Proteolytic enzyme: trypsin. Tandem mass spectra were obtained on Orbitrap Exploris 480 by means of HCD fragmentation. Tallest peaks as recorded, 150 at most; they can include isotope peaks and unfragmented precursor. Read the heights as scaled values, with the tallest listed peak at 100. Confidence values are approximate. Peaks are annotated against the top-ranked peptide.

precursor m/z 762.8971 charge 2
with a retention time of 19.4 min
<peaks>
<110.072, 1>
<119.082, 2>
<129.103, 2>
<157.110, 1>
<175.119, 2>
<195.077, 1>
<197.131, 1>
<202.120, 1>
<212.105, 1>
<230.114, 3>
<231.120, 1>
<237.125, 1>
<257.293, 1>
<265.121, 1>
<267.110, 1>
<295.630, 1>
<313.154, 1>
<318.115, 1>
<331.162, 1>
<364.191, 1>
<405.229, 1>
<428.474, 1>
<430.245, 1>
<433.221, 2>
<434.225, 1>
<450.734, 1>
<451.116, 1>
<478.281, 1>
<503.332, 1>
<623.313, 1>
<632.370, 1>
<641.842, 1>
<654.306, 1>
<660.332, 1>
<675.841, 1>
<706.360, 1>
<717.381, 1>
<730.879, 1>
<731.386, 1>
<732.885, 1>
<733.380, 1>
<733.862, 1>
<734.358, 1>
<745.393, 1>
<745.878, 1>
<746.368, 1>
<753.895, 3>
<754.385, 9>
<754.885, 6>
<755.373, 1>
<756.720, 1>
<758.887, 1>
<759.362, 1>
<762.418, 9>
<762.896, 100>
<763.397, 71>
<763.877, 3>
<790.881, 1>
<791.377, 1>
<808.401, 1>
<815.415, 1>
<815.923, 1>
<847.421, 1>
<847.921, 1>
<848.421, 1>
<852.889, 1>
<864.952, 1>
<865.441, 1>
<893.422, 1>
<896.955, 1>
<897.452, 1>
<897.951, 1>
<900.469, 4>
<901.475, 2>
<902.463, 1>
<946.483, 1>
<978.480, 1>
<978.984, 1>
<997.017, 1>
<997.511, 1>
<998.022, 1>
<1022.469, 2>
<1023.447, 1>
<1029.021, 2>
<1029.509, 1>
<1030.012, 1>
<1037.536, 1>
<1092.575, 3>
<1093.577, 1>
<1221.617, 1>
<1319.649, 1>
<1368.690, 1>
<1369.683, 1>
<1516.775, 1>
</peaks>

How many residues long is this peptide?
12 residues.

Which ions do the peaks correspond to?
y1 = 175.119 | y4 = 503.332 | y5 = 632.370 | y9 = 1092.575 | y10 = 1221.617 | y11 = 1368.690 | b3 = 433.221 | b7 = 893.422 | b8 = 1022.469 | b11++ = 675.841 | y1-H2O = 157.110 | b6-H2O = 746.368 | b10-H2O++ = 623.313 | a3 = 405.229 | precursor-H2O++ = 753.895 | precursor-NH3++ = 754.385 | precursor++ = 762.896 | b3 isotope = 434.225 | precursor-NH3++ isotope = 754.885 | precursor++ isotope = 763.397 | y9 isotope = 1093.577 | y11 isotope = 1369.683

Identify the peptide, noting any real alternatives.
RFEPSFEEKLSR
Conf.: 0.99
Probably mixed in: TQTYVLNM(ox)GPQHPSTHGVFR/3 at m/z 762.71, with b2 = 230.114 | b3 = 331.162 | y4 = 478.281 | y8 = 900.469 | y9 = 1037.536